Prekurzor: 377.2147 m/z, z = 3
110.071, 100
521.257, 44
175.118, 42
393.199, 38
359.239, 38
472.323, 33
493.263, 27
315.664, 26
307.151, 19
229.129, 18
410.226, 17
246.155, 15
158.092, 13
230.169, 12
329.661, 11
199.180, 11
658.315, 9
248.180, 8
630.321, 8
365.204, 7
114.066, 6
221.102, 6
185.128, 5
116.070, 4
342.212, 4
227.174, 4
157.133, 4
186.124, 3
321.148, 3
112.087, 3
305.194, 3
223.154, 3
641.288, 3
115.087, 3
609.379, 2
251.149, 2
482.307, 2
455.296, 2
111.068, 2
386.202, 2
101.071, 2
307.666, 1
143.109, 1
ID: [TMT6plex]-M[Dioxidation]QHLIAR
How sure: very likely, 90%
Other contenders: -
PTMs: a TMT 6/10/11-plex tag on the N-terminus and dioxidation on M1
Elemental formula: C45[13C]4H85N14[15N]O13S
Theoretical neutral mass: 1128.6277 Da
Precursor mass error: -4.8 ppm
Share of listed intensity explained: 83%
Bond coverage: 6 of 6
Source protein: Pyruvate kinase PKM (Pkm, P52480)
Location: 377-383
Organism: Mus musculus
Precursor neutral mass: 1128.622 Da
Fragment matches: 101.071: immonium Q, 110.071: immonium H, 112.087: immonium R-NH3, 157.133: IA-CO internal, 158.092: y1-NH3, 175.118: y1, 185.128: IA internal, 199.180: LI-CO internal, 223.154: HL-CO internal, 227.174: LI internal, 229.129: y2-NH3, 230.169: tag ion, 246.155: y2, 251.149: HL internal, 305.194: y5++, 321.148: b3-NH3++, 329.661: b3++, 342.212: y3-NH3, 359.239: y3, 365.204: a1, 386.202: b4++, 393.199: b1, 455.296: y4-NH3, 472.323: y4, 493.263: a2, 521.257: b2, 609.379: y5, 630.321: a3, 641.288: b3-NH3, 658.315: b3

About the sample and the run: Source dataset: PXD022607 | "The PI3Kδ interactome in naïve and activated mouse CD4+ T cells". Source species: Mus musculus. Sample details: material: CD4+ T cell blasts; extract: streptavidin affinity purification; mixed: p110δ-AviTag vs control pull-down, unstimulated vs TCR-stimulated. Protein cleavage by trypsin. The mass spectrometer used was Q Exactive Plus, with HCD as the fragmentation method.